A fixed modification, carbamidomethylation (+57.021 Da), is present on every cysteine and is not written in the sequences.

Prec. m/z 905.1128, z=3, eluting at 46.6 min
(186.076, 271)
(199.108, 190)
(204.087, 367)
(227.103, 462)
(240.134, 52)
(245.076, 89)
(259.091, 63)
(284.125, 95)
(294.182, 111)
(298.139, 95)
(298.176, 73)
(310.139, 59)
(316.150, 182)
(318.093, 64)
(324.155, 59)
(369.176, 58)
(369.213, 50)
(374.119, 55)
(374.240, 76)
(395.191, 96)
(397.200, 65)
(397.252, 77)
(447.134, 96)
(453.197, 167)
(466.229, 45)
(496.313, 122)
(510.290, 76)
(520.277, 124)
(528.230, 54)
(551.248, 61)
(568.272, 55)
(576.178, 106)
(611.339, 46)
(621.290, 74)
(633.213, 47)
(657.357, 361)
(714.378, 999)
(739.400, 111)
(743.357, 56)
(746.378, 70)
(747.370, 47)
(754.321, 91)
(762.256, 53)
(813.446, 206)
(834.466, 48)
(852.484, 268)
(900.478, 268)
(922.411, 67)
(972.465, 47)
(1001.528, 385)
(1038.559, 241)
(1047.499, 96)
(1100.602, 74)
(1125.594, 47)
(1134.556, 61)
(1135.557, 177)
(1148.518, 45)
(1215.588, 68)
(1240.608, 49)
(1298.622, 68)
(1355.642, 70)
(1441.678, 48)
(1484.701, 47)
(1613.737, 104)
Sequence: TPVVVDQLWSDDEEVTSVGPGENIK
Est. probability: 0.99
Other contenders: nothing close
Theoretical neutral mass: 2712.3130 Da; Matched intensity: 53%; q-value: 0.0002
Fragment ions:
(186.076, 271) [none]
(199.108, 190) [b(2)]
(204.087, 367) [none]
(227.103, 462) [none]
(240.134, 52) [none]
(245.076, 89) [int. DE]
(259.091, 63) [int. EE]
(284.125, 95) [int. PGE]
(294.182, 111) [none]
(298.139, 95) [none]
(298.176, 73) [b(3)]
(310.139, 59) [none]
(316.150, 182) [none]
(318.093, 64) [int. SDD]
(324.155, 59) [none]
(369.176, 58) [none]
(369.213, 50) [none]
(374.119, 55) [int. DEE]
(374.240, 76) [y(3)]
(395.191, 96) [none]
(397.200, 65) [none]
(397.252, 77) [none]
(447.134, 96) [int. SDDE]
(453.197, 167) [none]
(466.229, 45) [none]
(496.313, 122) [b(5)]
(510.290, 76) [int. PVVVD]
(520.277, 124) [none]
(528.230, 54) [none]
(551.248, 61) [none]
(568.272, 55) [none]
(576.178, 106) [none]
(611.339, 46) [b(6)]
(621.290, 74) [none]
(633.213, 47) [none]
(657.357, 361) [y(6)]
(714.378, 999) [y(7)]
(739.400, 111) [b(7)]
(743.357, 56) [none]
(746.378, 70) [none]
(747.370, 47) [none]
(754.321, 91) [none]
(762.256, 53) [none]
(813.446, 206) [y(8)]
(834.466, 48) [b(8)-18]
(852.484, 268) [b(8)]
(900.478, 268) [y(9)]
(922.411, 67) [none]
(972.465, 47) [none]
(1001.528, 385) [y(10)]
(1038.559, 241) [b(9)]
(1047.499, 96) [none]
(1100.602, 74) [y(11)]
(1125.594, 47) [b(10)]
(1134.556, 61) [none]
(1135.557, 177) [none]
(1148.518, 45) [none]
(1215.588, 68) [none]
(1240.608, 49) [none]
(1298.622, 68) [none]
(1355.642, 70) [b(12)]
(1441.678, 48) [none]
(1484.701, 47) [b(13)]
(1613.737, 104) [b(14)]

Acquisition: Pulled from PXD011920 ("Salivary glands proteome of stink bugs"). Comparative proteomics of salivary glands from two phytophagous stink bugs, the invasive brown marmorated stink bug and the native southern green stink bug, to characterise salivary proteins potentially involved in plant-insect interactions. Salivary glands were dissected from mature females of each species and analysed by LC-MS/MS. Experimental condition: material: salivary glands (mature females); extract: soluble protein, trypsin digest. Protein digestion was performed with trypsin. Mass spectrometer: Q Exactive Plus.